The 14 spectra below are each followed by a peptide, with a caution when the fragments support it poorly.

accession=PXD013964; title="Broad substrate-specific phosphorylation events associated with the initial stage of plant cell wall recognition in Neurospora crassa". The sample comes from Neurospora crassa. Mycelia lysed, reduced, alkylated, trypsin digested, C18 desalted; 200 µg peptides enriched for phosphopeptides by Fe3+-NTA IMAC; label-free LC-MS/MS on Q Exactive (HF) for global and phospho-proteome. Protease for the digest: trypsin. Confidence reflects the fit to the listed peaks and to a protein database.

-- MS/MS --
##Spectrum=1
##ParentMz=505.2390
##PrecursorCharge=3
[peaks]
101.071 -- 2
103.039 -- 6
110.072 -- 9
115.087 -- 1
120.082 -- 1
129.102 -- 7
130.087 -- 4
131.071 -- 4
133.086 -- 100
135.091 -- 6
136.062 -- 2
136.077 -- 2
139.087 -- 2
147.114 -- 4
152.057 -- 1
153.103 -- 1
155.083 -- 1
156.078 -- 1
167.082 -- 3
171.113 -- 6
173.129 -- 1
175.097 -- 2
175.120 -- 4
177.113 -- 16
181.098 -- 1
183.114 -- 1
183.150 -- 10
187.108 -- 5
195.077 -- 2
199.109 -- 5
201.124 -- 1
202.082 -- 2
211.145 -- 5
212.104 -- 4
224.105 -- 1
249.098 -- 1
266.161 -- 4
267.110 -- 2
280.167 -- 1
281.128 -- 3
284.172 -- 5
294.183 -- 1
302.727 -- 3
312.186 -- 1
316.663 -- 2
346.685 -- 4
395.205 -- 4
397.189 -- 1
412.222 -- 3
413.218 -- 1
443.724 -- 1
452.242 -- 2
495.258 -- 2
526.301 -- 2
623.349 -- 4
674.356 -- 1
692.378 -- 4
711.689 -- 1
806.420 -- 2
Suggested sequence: TPLSNPNS(ph)PIEHK, confident, 98%
Assigned peaks: immonium H at 110.072, y(1)-H2O+ at 129.102, a(2)+ at 171.113, b(2)+ at 199.109, y(2)+ at 284.172, y(1)+ at 147.114, y(1)-NH3+ at 130.087, y(6)-H3PO4++ at 346.685, y(6)-H3PO4+ at 692.378, y(5)+ at 623.349, y(2)-H2O+ at 266.161, y(3)-H2O+ at 395.205, int(PLSN) at 412.222, b(5)-H2O+ at 495.258, y(8)-H3PO4++ at 452.242, y(7)-H3PO4+ at 806.420, y(4)+ at 526.301, b(3)+ at 312.186, b(3)-H2O+ at 294.183, y(3)+ at 413.218, b(2)-H2O+ at 181.098

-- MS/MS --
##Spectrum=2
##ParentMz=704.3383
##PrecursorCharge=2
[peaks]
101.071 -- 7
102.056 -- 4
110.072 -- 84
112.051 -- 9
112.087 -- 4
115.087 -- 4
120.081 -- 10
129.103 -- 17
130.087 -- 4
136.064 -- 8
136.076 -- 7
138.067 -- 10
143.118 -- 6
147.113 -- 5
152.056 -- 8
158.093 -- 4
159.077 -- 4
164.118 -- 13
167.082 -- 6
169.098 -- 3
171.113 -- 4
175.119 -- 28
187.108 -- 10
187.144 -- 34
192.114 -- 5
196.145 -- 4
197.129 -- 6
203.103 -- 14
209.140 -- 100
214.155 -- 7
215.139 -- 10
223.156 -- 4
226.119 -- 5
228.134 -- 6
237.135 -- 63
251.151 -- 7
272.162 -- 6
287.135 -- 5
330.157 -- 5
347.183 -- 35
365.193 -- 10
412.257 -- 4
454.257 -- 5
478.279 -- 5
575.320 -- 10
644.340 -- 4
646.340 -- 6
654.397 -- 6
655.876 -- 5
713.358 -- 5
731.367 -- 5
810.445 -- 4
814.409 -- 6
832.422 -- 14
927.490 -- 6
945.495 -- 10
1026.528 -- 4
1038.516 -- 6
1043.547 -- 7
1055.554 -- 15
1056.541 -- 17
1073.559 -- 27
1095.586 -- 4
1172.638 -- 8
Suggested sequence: HVQITSS(ph)GTLER, tentative, 60%; alternatively HVQITS(ph)SGTLER, doubtful, 30%; alternatively HVQIT(ph)SSGTLER, doubtful, 5%
Assigned peaks (best match): a(2)+ at 209.140, immonium H at 110.072, b(2)+ at 237.135, b(3)-H2O+ at 347.183, int(IT-CO) at 187.144, y(1)+ at 175.119, y(10)-H3PO4+ at 1073.559, y(8)-H3PO4+ at 832.422, int(IT) at 215.139, b(3)+ at 365.193, y(9)-H3PO4+ at 945.495, y(5)+ at 575.320, y(11)-H3PO4+ at 1172.638, immonium Q at 101.071, int(VQ) at 228.134, int(GTL) at 272.162, int(IT-H2O) at 197.129, y(7)-H3PO4+ at 731.367, y(2)-NH3+ at 287.135, b(4)+ at 478.279, y(1)-NH3+ at 158.093, immonium R-NH3 at 112.087, y(6)-H3PO4+ at 644.340, int(GT) at 159.077, immonium E at 102.056

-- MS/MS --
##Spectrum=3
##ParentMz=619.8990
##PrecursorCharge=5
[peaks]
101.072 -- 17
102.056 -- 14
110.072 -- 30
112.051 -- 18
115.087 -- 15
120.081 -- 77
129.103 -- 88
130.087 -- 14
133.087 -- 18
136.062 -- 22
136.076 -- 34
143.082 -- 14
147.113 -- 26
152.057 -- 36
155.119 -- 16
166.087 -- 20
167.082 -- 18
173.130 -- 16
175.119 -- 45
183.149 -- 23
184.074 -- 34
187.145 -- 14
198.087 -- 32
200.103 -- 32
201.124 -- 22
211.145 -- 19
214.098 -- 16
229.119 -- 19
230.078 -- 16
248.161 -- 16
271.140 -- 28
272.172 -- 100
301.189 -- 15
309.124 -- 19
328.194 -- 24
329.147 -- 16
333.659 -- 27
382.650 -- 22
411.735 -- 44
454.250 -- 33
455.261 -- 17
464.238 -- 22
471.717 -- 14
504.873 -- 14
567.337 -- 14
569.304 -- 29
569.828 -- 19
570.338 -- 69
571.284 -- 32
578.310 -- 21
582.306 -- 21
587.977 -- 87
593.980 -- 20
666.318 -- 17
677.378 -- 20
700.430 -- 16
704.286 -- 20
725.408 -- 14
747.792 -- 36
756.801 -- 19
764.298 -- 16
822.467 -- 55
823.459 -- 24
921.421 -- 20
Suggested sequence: KTMMDGGSLPS(ph)PTYTATIAQAAPSAIAAHR, doubtful, 25%; alternatively KTMMDGGSLPSPTY(ph)TATIAQAAPSAIAAHR, doubtful, 25%
Assigned peaks (best match): y(8)+ at 822.467, y(1)+ at 175.119, y(8)++ at 411.735, immonium Y at 136.076, y(4)+ at 454.250, immonium H at 110.072, b(7)-NH3+ at 704.286, b(9)+ at 921.421, immonium Q at 101.072, y(7)+ at 725.408, y(5)+ at 567.337

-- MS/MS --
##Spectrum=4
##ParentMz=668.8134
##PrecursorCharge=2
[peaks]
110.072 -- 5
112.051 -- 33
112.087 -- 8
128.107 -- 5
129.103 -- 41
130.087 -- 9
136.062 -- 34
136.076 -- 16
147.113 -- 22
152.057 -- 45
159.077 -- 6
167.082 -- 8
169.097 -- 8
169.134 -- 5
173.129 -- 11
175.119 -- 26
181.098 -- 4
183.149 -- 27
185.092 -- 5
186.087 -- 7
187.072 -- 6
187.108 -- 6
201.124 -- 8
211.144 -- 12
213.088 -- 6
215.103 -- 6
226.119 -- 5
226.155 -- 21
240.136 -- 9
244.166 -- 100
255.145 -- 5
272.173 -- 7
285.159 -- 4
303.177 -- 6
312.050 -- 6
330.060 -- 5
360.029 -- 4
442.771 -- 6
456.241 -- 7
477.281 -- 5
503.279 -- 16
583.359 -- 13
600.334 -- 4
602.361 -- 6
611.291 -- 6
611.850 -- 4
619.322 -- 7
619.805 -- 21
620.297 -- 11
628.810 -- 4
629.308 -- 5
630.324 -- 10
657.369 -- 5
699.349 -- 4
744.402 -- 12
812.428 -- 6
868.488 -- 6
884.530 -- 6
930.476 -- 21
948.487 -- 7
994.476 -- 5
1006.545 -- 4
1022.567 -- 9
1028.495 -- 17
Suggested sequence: VDSS(ph)PSTPTPLR, tentative, 60%; alternatively VDS(ph)SPSTPTPLR, doubtful, 15%
Assigned peaks (best match): y(1)+ at 175.119, y(5)+ at 583.359, immonium R-NH3 at 112.087, y(8)+ at 868.488, b(2)+ at 215.103, a(2)+ at 187.108

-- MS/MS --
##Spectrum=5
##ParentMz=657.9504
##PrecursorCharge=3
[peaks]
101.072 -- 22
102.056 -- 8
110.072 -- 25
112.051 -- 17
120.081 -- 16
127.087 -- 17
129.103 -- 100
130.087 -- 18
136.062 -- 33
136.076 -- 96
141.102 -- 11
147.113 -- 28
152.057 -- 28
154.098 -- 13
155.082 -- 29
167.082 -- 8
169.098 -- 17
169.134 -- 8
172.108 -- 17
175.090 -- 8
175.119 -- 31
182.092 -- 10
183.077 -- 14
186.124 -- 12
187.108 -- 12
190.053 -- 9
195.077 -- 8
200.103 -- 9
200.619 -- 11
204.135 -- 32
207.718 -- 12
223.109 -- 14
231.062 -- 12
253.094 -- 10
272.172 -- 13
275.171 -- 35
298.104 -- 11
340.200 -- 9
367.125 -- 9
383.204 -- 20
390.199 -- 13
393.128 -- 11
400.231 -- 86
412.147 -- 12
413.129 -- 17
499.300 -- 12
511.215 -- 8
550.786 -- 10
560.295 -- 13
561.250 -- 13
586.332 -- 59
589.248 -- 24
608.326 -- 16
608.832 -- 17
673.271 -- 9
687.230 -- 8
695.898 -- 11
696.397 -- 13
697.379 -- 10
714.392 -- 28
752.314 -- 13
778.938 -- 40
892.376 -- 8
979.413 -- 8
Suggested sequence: S(ph)RS(ph)PVYGTSYQSVPAGR, confident, 99%
Assigned peaks: immonium Y at 136.076, y(4)+ at 400.231, y(6)+ at 586.332, y(1)+ at 175.119, y(7)+ at 714.392, b(5)-H3PO4+ at 589.248, immonium Q at 101.072, y(4)-NH3+ at 383.204, b(6)-H3PO4+ at 752.314, y(5)+ at 499.300, b(3)-H3PO4+ at 393.128, y(4)++ at 200.619, b(5)+ at 687.230

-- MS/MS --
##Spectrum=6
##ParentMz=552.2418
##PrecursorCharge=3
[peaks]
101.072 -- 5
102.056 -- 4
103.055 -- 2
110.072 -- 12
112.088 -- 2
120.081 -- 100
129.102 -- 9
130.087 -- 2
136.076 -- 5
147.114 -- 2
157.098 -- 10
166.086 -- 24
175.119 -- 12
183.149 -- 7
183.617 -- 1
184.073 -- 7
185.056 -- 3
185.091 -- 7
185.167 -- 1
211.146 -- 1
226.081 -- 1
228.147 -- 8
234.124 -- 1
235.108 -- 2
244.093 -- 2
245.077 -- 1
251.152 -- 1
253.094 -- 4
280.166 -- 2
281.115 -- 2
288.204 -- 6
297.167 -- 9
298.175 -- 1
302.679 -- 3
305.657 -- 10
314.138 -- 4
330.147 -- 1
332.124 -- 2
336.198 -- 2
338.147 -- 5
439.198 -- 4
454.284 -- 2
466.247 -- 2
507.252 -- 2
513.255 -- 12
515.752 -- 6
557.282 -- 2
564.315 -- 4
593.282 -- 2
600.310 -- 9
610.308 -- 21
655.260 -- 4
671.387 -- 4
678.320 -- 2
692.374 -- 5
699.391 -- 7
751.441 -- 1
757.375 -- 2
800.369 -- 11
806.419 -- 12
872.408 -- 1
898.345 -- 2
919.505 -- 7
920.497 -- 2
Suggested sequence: RAS(ph)PYQDFPGGHSR, confident, 99%
Assigned peaks: immonium F at 120.081, y(6)+ at 610.308, y(1)+ at 175.119, y(5)+ at 513.255, immonium H at 110.072, b(7)-H3PO4+ at 800.369, y(6)++ at 305.657, b(3)-H3PO4+ at 297.167, b(2)+ at 228.147, immonium Y at 136.076, immonium Q at 101.072, b(5)+ at 655.260, b(7)+ at 898.345, int(QD) at 244.093, y(7)+ at 757.375, y(6)-NH3+ at 593.282, b(5)-H3PO4+ at 557.282, immonium R-NH3 at 112.088, y(8)+ at 872.408

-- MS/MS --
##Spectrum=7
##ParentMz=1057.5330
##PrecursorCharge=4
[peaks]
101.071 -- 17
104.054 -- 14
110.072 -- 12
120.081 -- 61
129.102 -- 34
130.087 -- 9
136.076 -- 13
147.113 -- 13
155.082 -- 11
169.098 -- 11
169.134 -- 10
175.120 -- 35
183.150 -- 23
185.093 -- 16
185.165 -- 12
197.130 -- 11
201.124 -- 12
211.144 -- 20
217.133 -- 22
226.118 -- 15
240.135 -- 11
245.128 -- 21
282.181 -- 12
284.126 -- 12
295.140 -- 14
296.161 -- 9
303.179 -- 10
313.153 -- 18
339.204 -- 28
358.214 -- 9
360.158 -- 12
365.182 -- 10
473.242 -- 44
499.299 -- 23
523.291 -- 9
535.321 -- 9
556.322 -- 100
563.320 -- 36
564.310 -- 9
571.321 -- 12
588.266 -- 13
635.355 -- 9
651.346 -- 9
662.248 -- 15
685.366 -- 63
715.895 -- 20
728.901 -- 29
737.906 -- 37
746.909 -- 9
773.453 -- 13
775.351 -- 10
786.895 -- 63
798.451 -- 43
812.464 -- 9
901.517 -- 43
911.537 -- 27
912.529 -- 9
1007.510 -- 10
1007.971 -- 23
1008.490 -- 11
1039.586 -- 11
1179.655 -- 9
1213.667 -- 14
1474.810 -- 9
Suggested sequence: KYTGLPLQPSQPIATTELEDPFLDPPTS(ph)AQLIEGPVQR, fairly confident, 85%
Assigned peaks: y(5)+ at 556.322, y(14)++ at 786.895, y(6)+ at 685.366, immonium F at 120.081, int(DPFL) at 473.242, b(8)+ at 901.517, y(7)+ at 798.451, y(14)-H3PO4++ at 737.906, b(5)+ at 563.320, y(1)+ at 175.120, int(PLQ) at 339.204, y(8)+ at 911.537, int(LP-CO) at 183.150, y(4)+ at 499.299, int(PF-CO) at 217.133, int(PF) at 245.128, int(LP) at 211.144, int(QPS) at 313.153, immonium Q at 101.071, int(PS) at 185.093, int(QP) at 226.118, b(11)+ at 1213.667, int(QPS-H2O) at 295.140, immonium Y at 136.076, b(7)+ at 773.453, int(EGP) at 284.126, int(PIA) at 282.181, int(DPF) at 360.158, y(9)+ at 1039.586, int(PV) at 197.130, int(GP) at 155.082, y(2)+ at 303.179, int(PV-CO) at 169.134, int(PPT) at 296.161, int(PFL) at 358.214, y(11)-H3PO4+ at 1179.655, y(14)-H3PO4+ at 1474.810, int(PLQPS) at 523.291, int(PLQPSQ) at 651.346

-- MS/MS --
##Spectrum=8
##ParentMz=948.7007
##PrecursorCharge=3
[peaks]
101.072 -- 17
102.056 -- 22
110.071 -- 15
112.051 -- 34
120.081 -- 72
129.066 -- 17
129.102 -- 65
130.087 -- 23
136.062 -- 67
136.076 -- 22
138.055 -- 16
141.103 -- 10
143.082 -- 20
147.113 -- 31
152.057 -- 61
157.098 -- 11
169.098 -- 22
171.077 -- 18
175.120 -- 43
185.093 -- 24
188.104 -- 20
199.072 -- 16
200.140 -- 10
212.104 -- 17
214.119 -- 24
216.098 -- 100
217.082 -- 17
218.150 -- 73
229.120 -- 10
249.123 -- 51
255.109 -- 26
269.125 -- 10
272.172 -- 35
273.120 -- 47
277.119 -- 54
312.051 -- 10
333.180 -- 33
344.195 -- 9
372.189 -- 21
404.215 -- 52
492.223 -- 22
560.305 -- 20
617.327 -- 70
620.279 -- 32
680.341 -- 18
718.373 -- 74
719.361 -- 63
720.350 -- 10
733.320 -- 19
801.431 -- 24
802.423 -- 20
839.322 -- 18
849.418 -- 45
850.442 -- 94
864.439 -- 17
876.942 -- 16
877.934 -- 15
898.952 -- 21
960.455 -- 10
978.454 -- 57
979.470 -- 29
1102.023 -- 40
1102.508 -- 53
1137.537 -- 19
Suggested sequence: FETTAS(ph)NPAS(ph)AQGDDDVEMTGGVADAK, tentative, 45%; alternatively FETT(ph)ASNPAS(ph)AQGDDDVEMTGGVADAK, doubtful, 20%; alternatively FET(ph)TASNPAS(ph)AQGDDDVEMTGGVADAK, doubtful, 15%
Assigned peaks (best match): int(TGG) at 216.098, y(8)+ at 718.373, y(2)+ at 218.150, immonium F at 120.081, y(7)+ at 617.327, y(1)-H2O+ at 129.102, y(10)+ at 978.454, b(2)+ at 277.119, y(4)+ at 404.215, a(2)+ at 249.123, y(9)+ at 849.418, y(3)+ at 333.180, y(1)+ at 147.113, int(GGV) at 214.119, y(1)-NH3+ at 130.087, immonium E at 102.056, y(6)+ at 560.305, b(7)-H3PO4+ at 733.320, immonium Q at 101.072, y(2)-H2O+ at 200.140, y(10)-H2O+ at 960.455

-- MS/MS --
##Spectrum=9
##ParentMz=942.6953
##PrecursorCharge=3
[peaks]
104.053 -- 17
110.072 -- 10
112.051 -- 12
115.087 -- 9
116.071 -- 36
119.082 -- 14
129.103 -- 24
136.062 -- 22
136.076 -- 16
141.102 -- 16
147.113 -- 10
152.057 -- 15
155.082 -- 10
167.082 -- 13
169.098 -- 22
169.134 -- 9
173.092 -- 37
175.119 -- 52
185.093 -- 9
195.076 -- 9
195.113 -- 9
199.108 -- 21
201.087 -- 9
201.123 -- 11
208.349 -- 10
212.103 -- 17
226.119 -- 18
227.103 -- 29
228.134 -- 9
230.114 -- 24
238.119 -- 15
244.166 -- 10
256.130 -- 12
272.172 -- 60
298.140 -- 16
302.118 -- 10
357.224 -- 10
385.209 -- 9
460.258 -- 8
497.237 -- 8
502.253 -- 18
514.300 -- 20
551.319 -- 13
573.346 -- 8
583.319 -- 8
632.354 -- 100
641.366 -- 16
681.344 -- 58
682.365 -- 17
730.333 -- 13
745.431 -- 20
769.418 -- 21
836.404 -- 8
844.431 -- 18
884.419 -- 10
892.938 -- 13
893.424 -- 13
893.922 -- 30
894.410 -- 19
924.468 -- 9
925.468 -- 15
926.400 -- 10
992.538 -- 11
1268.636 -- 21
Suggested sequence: DEEDDSEEYSDEYTSTDGWNRQR, tentative, 50%; alternatively STMVEEDDEGNLMS(ph)PGQGGDMYGNGR, doubtful, 5%
Assigned peaks (best match): y(1)+ at 175.119, immonium Y at 136.076

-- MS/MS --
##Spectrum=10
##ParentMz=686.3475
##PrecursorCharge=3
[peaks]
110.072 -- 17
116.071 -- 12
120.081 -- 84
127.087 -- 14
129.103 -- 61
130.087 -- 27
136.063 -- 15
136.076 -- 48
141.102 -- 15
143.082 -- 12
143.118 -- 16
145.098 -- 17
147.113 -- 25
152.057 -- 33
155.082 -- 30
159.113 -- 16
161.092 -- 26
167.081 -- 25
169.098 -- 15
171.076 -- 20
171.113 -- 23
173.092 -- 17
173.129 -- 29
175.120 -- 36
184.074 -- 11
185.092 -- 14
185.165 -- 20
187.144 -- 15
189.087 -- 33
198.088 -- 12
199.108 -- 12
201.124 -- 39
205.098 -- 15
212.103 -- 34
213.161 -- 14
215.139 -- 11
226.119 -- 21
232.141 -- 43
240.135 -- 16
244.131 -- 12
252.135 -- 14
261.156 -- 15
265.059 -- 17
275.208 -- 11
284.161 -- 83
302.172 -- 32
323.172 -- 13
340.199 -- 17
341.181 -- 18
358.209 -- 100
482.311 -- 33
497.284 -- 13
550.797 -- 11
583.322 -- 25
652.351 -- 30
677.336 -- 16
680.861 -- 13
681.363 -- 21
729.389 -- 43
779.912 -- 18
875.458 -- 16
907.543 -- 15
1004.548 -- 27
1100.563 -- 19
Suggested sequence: TSLVTPGPPGRFPS(ph)PQPNK, confident, 99%
Assigned peaks: y(3)+ at 358.209, immonium F at 120.081, b(3)-H2O+ at 284.161, y(1)-H2O+ at 129.103, y(14)-H3PO4++ at 729.389, b(2)+ at 189.087, b(3)+ at 302.172, y(1)-NH3+ at 130.087, a(2)+ at 161.092, y(5)+ at 583.322, y(1)+ at 147.113, y(13)-H3PO4++ isotope at 681.363, b(2)-H2O+ at 171.076, y(15)-H3PO4++ at 779.912, y(3)-NH3+ at 341.181, y(3)-H2O+ at 340.199, y(2)+ at 261.156, int(PGP) at 252.135, int(PQP) at 323.172, y(13)-H3PO4++ at 680.861, y(2)-NH3+ at 244.131

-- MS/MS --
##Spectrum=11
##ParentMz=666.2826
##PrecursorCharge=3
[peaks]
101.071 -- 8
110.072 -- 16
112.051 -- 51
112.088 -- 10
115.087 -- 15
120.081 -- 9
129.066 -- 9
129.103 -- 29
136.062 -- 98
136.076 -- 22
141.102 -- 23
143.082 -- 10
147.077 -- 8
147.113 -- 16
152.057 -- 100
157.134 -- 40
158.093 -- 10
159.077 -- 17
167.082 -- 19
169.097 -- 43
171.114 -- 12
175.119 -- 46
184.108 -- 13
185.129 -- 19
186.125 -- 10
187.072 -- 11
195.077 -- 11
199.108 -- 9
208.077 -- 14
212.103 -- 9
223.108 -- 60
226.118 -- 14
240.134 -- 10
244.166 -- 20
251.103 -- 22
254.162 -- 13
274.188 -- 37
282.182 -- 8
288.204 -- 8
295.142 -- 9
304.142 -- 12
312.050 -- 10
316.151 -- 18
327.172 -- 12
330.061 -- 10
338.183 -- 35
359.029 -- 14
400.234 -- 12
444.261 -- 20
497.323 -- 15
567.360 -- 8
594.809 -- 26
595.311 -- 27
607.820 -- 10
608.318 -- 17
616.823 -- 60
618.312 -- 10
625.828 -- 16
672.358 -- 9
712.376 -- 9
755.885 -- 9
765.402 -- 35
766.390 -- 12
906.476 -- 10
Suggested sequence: SYVS(ph)EGTADNQPNHELR, leaning, 75%; alternatively SYVSEGT(ph)ADNQPNHELR, doubtful, 10%
Assigned peaks (best match): a(2)+ at 223.108, y(1)+ at 175.119, y(6)+ at 765.402, immonium Y at 136.076, b(2)+ at 251.103, immonium H at 110.072, immonium R-NH3 at 112.088, y(1)-NH3+ at 158.093, y(2)+ at 288.204, immonium Q at 101.071

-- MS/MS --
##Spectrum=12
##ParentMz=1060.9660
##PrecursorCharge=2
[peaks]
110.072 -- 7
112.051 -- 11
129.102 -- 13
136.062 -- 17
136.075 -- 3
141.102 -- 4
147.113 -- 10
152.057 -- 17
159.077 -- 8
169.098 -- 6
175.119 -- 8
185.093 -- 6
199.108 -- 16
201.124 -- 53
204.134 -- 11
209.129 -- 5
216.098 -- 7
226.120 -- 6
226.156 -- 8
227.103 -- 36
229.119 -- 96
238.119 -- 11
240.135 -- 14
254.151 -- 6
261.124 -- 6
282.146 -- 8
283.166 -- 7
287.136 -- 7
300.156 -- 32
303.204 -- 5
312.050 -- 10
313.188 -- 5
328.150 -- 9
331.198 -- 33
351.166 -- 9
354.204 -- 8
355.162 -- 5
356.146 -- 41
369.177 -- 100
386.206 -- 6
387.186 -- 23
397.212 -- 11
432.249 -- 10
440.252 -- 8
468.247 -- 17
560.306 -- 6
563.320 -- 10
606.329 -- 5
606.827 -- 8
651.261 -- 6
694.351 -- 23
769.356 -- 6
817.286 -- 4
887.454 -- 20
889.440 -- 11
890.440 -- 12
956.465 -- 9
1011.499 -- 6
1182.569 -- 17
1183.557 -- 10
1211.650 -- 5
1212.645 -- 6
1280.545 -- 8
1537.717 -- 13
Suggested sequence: DLASVPEEPES(ph)PTEQTPSK, confident, 98%
Assigned peaks: b(4)-H2O+ at 369.177, b(2)+ at 229.119, a(2)+ at 201.124, int(PEE) at 356.146, int(PE) at 227.103, y(3)+ at 331.198, b(3)+ at 300.156, b(7)-H2O+ at 694.351, b(4)+ at 387.186, y(8)+ at 887.454, y(11)-H3PO4+ at 1182.569, b(5)-H2O+ at 468.247, int(PT) at 199.108, y(1)-H2O+ at 129.102, y(14)-H3PO4+ at 1537.717, y(4)+ at 432.249, y(1)+ at 147.113, y(9)-H3PO4+ at 956.465, int(PTE) at 328.150, int(AS) at 159.077, y(11)+ at 1280.545, b(3)-H2O+ at 282.146, y(5)+ at 560.306, int(PS) at 185.093, y(14)-H3PO4++ at 769.356, y(3)-H2O+ at 313.188

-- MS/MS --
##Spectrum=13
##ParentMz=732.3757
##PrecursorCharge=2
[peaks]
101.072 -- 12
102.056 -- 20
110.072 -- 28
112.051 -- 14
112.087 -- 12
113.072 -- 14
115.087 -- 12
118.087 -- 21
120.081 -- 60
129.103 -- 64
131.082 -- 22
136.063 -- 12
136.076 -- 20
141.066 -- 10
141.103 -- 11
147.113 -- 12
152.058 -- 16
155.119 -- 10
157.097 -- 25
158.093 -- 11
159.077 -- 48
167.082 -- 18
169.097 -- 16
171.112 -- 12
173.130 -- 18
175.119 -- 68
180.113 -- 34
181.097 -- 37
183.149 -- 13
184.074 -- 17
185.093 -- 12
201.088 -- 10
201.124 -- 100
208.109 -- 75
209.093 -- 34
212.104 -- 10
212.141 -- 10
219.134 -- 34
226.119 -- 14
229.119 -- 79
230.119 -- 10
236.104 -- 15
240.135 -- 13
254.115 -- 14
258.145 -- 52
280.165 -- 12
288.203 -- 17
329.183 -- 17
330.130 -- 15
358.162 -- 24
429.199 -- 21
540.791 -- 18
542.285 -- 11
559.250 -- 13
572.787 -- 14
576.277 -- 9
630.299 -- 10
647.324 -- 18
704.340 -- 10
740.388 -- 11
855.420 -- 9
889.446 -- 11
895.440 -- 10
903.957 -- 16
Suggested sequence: VEEALKDFNAAGTV, fairly confident, 90%
Assigned peaks: a(2)+ at 201.124, b(2)+ at 229.119, immonium F at 120.081, y(3)-H2O+ at 258.145, y(2)+ at 219.134, b(3)+ at 358.162, b(4)+ at 429.199, y(1)+ at 118.087, immonium E at 102.056, y(4)-H2O+ at 329.183, int(EEA) at 330.130, b(5)+ at 542.285

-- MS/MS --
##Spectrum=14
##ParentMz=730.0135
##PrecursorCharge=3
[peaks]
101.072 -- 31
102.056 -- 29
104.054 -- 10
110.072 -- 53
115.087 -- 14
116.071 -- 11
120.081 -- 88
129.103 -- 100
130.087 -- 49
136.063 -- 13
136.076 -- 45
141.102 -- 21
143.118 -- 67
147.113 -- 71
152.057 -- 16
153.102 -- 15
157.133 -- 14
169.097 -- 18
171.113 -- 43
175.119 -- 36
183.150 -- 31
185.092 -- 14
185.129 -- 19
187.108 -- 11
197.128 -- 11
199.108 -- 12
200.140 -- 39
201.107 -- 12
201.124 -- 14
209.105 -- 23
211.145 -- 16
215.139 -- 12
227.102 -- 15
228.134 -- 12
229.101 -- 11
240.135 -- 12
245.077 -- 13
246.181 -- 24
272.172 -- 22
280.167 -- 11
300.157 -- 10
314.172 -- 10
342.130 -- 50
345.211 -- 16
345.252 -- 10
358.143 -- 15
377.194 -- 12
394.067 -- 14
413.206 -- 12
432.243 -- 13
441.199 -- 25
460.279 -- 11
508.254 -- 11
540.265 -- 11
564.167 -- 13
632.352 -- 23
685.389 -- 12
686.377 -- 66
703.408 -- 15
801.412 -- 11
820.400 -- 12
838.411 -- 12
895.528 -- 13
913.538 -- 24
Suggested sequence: AHSVQLS(ph)DPMEPLSLASPTK, doubtful, 35%; alternatively AHS(ph)VQLSDPMEPLSLASPTK, doubtful, 35%; alternatively AHSVQLSDPMEPLS(ph)LASPTK, doubtful, 15%
Assigned peaks (best match): y(1)-H2O+ at 129.103, y(1)+ at 147.113, y(7)-NH3+ at 686.377, immonium H at 110.072, y(1)-NH3+ at 130.087, immonium Q at 101.072, immonium E at 102.056, y(9)+ at 913.538, b(2)+ at 209.105, y(3)+ at 345.211, y(7)+ at 703.408, int(PME) at 358.143, y(9)-H2O+ at 895.528, y(4)+ at 432.243, b(4)-H2O+ at 377.194, y(7)-H2O+ at 685.389, b(8)-H3PO4+ at 820.400, y(2)-NH3++ at 116.071, immonium M at 104.054